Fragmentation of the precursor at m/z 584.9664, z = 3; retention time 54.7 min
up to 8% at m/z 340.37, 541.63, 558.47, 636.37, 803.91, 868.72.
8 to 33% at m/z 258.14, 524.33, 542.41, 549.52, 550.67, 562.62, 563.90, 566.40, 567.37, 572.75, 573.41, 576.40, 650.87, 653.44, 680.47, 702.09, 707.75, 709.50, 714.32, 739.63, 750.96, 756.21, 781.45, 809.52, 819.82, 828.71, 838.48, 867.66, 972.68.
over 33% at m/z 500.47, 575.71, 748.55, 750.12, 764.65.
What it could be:
* PQNLAEQYEIYKEK	99%
Modifications: none
Intensity explained: 33%
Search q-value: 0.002
From protein: Pyruvate dehydrogenase E1 component subunit alpha (pdhA, P60089)
Location: 354-367
Organism: Staphylococcus aureus
Observed mass: 1751.877 Da
Residues the ladder does not order: Y11-K12
Interpreted peaks: y4 (567.37), y5 (680.47), y6 (809.52), y7 (972.68), y10²⁺ (650.87), y11²⁺ (707.75), y12²⁺ (764.65), y13²⁺ (828.71), b3 (340.37), b5 (524.33), b6 (653.44), b7 (781.45), b12²⁺ (739.63), b13²⁺ (803.91), y2-H2O (258.14), b6-NH3 (636.37)

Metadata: The specimen is from Staphylococcus aureus subsp. aureus str. Newman. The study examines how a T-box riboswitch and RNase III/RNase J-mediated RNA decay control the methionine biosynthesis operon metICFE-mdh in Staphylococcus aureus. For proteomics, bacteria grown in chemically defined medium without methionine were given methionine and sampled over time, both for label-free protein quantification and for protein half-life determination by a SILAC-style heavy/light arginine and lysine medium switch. Glass-bead lysis, TCEP reduction, iodoacetamide alkylation, tryptic in-solution digest, C18 ZipTip desalting; nanoLC (20 cm C18, 180 min acetonitrile gradient) on Orbitrap Elite/Velos Pro, full scan at 60,000 resolution, top-20 CID MS/MS in ion trap. Recorded for this sample: strain: Newman; material: cells; medium: chemically defined medium without methionine; treatment: methionine addition after methionine deprivation; dose: 10 mM methionine; time: 240 min after methionine addition; method: Orbitrap Elite, label-free. The digesting enzyme was trypsin. MS2 fragmentation method: CID. The fragment scans are low resolution (about ±0.5 m/z).